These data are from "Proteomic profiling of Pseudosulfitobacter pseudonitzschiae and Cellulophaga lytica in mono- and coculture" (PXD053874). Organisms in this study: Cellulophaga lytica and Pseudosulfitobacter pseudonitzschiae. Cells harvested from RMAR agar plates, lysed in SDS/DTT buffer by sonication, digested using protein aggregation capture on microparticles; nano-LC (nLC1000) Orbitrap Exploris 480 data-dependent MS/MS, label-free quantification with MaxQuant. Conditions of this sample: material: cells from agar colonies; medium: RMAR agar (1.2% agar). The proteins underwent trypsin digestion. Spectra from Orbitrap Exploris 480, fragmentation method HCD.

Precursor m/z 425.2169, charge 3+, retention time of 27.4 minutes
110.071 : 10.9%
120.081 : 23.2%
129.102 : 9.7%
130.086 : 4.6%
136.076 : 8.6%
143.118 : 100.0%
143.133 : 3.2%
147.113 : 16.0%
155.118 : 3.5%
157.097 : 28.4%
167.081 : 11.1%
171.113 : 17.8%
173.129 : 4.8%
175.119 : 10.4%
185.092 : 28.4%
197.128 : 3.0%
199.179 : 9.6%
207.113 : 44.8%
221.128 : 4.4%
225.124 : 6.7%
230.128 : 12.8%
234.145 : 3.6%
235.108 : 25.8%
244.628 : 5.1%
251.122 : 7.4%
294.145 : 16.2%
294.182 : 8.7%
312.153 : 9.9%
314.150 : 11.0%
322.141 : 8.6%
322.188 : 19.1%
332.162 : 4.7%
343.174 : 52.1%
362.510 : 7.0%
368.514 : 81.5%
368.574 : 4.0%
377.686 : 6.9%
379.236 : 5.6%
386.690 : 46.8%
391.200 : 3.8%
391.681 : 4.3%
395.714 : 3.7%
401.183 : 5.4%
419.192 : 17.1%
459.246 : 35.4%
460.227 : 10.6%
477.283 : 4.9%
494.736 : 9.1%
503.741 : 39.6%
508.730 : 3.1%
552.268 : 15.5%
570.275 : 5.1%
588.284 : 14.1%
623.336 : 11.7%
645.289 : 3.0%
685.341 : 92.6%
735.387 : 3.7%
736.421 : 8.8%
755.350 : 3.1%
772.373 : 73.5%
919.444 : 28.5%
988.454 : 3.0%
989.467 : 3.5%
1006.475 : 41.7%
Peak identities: y1 +R at 175.119 | y2 +F at 322.188 | y3 +H at 459.246 | y3++ at 230.128 | y4 +E at 588.284 | y5 +P at 685.341 | y5++ at 343.174 | y6 +S at 772.373 | y6++ at 386.690 | y7 +F at 919.444 | y7++ at 460.227 | y8 +S at 1006.475 | y8++ at 503.741 | y9++ +P at 552.268 | y9+++ at 368.514 | b2 +GI at 171.113 | y4-H2O at 570.275 | y6-NH3 at 755.350 | y6-H2O++ at 377.686 | y8-H2O++ at 494.736 | a2 at 143.118 | internal PS-CO at 157.097 | internal PS-H2O at 167.081 | internal PS at 185.092 | internal SF-CO at 207.113 | internal SF at 235.108 | internal PSF-H2O at 314.150 | internal SFS at 322.141 | internal PSF at 332.162 | internal PSFS at 419.192 | internal PSFSPE at 645.289 | immonium H at 110.071 | immonium F at 120.081
Assignment: GIPSFSPEHFR [high, 99%]
Modifications: none | Calculated monoisotopic mass: 1272.6251 Da | Error: +2.9 ppm | Share of listed intensity explained: 83% | Bonds covered: 9 of 10 | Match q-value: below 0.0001 | Protein match: Peptide chain release factor 3 (prfC, F0RA27) | Position in protein: 386-396 | Observed mass: 1272.629 Da